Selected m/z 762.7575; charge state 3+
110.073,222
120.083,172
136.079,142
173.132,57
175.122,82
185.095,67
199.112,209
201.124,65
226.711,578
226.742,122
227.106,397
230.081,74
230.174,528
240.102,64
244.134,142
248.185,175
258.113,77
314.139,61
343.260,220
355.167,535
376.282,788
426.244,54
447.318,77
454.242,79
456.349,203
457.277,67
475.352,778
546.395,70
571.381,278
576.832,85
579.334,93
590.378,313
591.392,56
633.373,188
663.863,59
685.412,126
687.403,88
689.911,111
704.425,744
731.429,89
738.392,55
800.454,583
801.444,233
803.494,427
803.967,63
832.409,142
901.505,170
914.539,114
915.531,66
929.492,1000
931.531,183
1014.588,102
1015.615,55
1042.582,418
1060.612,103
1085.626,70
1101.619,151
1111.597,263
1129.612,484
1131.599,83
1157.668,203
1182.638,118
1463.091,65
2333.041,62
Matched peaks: 376.282 y_1+, 475.352 y_2+, 590.378 y_3+, 704.425 y_4+, 803.494 y_5+, 931.531 y_6+, 1060.612 y_7+, 1157.668 y_8+, 579.334 y_8++, 801.444 y_12++, 343.260 b_1+, 456.349 b_2+, 571.381 b_3+, 685.412 b_4+, 800.454 b_5+, 929.492 b_6+, 1042.582 b_7+, 1129.612 b_8+, 687.403 y_4-NH3+, 914.539 y_6-NH3+, 457.277 y_6-H2O++, 1111.597 b_8-H2O+, 901.505 a_6+, 1014.588 a_7+, 1101.619 a_8+, 173.132 LS-CO internal, 185.095 SP internal, 199.112 PE-CO internal, 201.124 LS internal, 227.106 PE internal, 230.081 DN internal, 240.102 EQ-H2O internal, 258.113 EQ internal, 314.139 SPE internal, 355.167 PEQ internal, 454.242 PEQV internal, 230.174 tag ion, 915.531 y_6-NH3+ 13C
Proposed peptide: (+229.16)-LLDNDELSPEQVNDVK(+229.16) (secure, 99%)
Explained intensity: 77% | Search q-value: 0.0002 | Neutral mass: 2285.251 Da

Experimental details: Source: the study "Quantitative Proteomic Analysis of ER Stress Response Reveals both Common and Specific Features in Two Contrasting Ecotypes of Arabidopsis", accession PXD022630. The sample material stems from Arabidopsis thaliana. Experimental condition: material: whole seedlings. Protein digestion was performed with trypsin. The spectra come from Q Exactive, and fragmentation was by HCD.